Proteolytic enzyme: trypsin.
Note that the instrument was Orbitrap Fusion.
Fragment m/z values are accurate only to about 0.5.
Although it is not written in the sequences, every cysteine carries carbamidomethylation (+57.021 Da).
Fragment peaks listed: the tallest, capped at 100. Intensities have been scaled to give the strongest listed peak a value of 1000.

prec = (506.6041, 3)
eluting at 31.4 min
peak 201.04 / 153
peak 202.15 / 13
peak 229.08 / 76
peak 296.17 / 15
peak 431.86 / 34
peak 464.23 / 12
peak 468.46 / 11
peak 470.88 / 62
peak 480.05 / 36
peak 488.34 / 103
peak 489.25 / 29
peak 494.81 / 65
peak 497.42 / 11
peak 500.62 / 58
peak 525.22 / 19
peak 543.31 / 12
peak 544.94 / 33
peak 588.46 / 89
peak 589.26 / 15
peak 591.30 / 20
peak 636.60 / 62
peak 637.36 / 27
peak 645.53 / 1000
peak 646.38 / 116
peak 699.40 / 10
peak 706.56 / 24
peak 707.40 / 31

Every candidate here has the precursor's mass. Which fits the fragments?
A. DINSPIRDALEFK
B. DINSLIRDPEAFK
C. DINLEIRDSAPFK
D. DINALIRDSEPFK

Selected: B, DINSLIRDPEAFK. The matched b and y ions number 4 for A, 11 for B, 3 for C and 3 for D.

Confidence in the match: secure
Ions assigned: 201.04 = a2; 229.08 = b2; 431.86 = y7(2+); 488.34 = y8(2+); 500.62 = prec-H2O(3+); 544.94 = y9(2+); 588.46 = y10(2+); 591.30 = y5; 645.53 = y11(2+)